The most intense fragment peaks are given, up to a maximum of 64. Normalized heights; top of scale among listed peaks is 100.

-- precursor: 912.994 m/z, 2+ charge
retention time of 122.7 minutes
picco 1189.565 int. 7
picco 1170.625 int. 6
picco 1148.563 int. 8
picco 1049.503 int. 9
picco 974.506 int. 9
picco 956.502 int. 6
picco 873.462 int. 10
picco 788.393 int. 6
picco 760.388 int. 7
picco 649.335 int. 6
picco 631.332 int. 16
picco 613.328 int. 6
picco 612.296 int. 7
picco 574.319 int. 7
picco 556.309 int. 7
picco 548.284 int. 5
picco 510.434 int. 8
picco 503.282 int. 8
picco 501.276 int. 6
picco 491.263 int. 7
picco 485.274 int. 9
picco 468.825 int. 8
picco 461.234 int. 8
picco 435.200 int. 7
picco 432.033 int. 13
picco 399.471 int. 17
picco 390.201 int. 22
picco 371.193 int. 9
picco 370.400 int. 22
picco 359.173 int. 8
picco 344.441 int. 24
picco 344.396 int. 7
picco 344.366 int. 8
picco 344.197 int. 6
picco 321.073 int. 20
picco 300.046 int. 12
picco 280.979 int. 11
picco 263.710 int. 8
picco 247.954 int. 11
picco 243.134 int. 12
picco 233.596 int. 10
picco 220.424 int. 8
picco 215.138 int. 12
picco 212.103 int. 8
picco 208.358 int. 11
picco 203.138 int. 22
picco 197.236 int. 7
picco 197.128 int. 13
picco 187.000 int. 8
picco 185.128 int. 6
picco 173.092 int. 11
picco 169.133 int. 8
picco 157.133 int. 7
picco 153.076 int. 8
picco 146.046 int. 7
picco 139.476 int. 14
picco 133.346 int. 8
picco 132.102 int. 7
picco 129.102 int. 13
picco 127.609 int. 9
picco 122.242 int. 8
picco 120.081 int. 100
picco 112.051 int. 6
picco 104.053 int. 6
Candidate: ELFLAGEITPVFFGTAL
Estimated confidence: firm, 99%
PTMs: none; Molecular formula: C89H133N17O24; Intensity explained: 43%; Protein: Peptide chain release factor 3 (prfC, P0A7I6); Protein positions: 244-260; Precursor neutral mass: 1823.973 Da; Peptide ends: one end was not made by the enzyme
Fragment annotation:
m/z 120.08: imm F
m/z 132.10: y1
m/z 185.13: y2-H2O
m/z 203.14: y2
m/z 215.14: a2
m/z 243.13: b2
m/z 344.20: internal PVF
m/z 371.19: internal LAGE
m/z 390.20: b3
m/z 485.27: b4-H2O
m/z 491.26: internal PVFF
m/z 503.28: b4
m/z 548.28: internal PVFFG
m/z 556.31: b5-H2O
m/z 574.32: b5
m/z 613.33: b6-H2O
m/z 631.33: b6
m/z 649.34: internal PVFFGT
m/z 760.39: b7
m/z 873.46: b8
m/z 956.50: b9-H2O
m/z 974.51: b9
m/z 1170.63: b11

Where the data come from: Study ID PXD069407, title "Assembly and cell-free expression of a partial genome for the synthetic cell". Digested with trypsin. Acquisition instrument: Q Exactive.